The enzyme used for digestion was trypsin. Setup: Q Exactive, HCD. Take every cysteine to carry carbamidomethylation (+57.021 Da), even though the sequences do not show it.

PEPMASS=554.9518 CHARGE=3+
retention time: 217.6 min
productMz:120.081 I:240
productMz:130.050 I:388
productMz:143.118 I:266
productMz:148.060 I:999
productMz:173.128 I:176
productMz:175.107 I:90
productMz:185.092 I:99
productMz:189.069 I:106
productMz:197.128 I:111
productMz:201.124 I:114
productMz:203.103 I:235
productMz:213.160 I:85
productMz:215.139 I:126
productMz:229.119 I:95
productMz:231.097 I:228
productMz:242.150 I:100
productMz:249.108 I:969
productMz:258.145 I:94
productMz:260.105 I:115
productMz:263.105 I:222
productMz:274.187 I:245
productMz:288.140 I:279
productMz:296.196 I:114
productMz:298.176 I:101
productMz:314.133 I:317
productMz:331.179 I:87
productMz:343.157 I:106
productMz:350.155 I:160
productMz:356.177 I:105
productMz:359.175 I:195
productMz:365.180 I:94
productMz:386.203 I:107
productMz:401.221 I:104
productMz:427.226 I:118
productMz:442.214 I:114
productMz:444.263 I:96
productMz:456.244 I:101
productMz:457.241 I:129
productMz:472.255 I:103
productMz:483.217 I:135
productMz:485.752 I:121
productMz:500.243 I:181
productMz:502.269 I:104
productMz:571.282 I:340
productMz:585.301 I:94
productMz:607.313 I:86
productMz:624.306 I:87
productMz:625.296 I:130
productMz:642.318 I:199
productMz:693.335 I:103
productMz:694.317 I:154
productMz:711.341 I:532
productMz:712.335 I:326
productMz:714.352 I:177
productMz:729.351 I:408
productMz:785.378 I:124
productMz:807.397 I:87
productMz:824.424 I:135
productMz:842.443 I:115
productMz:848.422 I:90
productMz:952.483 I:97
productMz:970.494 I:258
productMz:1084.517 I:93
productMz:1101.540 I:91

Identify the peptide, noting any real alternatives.
SGLQNAASIAGMVLTTE (0.99)

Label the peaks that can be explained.
y1 148.060
y2 249.108
y3 350.155
b3 258.145
b4 386.203
b5 500.243
b6 571.282
b7 642.318
b8 729.351
b9 842.443
b11 970.494
b12 1101.540
y1-18 130.050
y2-18 231.097
b5-17 483.217
b7-18 624.306
b7-17 625.296
b8-18 711.341
b9-18 824.424
b11-18 952.483
b12-17 1084.517
int(SI-28) 173.128
int(TT-28) 175.107
int(TT-18) 185.092
int(GM) 189.069
int(LT-18) 197.128
int(SI) 201.124
int(TT) 203.103
int(VL) 213.160
int(LT) 215.139
int(LQ) 242.150
int(AGM) 260.105
int(GMV) 288.140
int(AGMV) 359.175
int(GMVL) 401.221
int(LQNA) 427.226

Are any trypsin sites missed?
None present.

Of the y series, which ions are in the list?
y1, y2 and y3.